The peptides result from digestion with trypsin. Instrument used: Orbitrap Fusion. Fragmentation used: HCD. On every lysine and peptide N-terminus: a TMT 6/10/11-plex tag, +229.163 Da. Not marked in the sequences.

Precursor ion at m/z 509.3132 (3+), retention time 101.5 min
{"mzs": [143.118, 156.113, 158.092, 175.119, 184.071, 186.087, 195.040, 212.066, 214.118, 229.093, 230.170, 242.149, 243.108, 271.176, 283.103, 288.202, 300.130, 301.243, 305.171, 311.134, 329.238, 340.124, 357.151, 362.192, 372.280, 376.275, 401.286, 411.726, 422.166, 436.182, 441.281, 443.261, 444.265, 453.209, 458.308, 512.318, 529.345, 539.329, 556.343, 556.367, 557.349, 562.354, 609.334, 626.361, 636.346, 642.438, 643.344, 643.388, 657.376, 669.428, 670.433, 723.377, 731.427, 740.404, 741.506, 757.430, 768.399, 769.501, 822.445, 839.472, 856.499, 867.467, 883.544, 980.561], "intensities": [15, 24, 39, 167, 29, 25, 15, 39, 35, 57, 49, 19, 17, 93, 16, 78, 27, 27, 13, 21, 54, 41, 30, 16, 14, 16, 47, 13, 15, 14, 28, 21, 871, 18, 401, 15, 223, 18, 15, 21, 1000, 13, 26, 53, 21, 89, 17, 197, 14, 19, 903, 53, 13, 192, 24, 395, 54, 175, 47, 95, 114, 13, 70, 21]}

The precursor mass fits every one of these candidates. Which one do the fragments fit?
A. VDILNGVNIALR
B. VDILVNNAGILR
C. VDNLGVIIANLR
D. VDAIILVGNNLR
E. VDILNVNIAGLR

VDILVNNAGILR, option B.

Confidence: 99%
Peaks accounted for:
158.092: y1-NH3+
175.119: y1+
186.087: int. NA
214.118: int. VN
229.093: int. NN
230.170: intact tag
242.149: int. AGI
243.108: int. NAG
271.176: y2-NH3+
288.202: y2+
300.130: int. NNA
301.243: a1+
329.238: b1+
357.151: int. NNAG
401.286: y3+
441.281: y4-NH3+
444.265: b2+
458.308: y4+
512.318: y5-NH3+
529.345: y5+
557.349: b3+
626.361: y6-NH3+
642.438: a4+
643.388: y6+
670.433: b4+
740.404: y7-NH3+
741.506: a5+
757.430: y7+
769.501: b5+
839.472: y8-NH3+
856.499: y8+
883.544: b6+
980.561: b7-NH3+